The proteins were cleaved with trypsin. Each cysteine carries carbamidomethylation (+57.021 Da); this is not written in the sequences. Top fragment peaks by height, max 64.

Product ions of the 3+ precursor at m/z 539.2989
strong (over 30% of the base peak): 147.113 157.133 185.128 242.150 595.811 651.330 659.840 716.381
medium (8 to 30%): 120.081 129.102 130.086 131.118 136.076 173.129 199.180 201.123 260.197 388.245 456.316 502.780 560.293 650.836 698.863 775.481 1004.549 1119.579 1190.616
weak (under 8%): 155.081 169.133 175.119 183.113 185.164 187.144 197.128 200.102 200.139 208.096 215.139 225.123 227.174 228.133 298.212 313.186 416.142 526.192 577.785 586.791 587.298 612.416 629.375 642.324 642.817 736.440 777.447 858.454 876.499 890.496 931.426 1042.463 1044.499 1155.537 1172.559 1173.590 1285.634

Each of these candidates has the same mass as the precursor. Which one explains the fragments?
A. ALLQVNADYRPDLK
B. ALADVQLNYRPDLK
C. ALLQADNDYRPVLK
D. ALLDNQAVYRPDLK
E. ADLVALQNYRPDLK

Choice C, ALLQADNDYRPVLK. Matches among the b and y ions: 8 for A, 4 for B, 16 for C, 7 for D and 2 for E.

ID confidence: high
Assigned peaks:
ion	m/z
y1-H2O	129.10
y1-NH3	130.09
imm. Y	136.08
y1	147.11
a2	157.13
internal PV-CO	169.13
b2	185.13
internal PV	197.13
internal LL-CO	199.18
internal QA	200.10
internal LL	227.17
internal LQ	242.15
y2	260.20
b3	298.21
internal LQA	313.19
y6(2+)	388.25
internal ADND	416.14
y4	456.32
y8(2+)	502.78
y9(2+)	560.29
y10-NH3(2+)	587.30
y10(2+)	595.81
y5	612.42
y11-H2O(2+)	650.84
y11-NH3(2+)	651.33
y11(2+)	659.84
y12(2+)	716.38
y6	775.48
y8	1004.55
y9	1119.58
y10-NH3	1173.59
y10	1190.62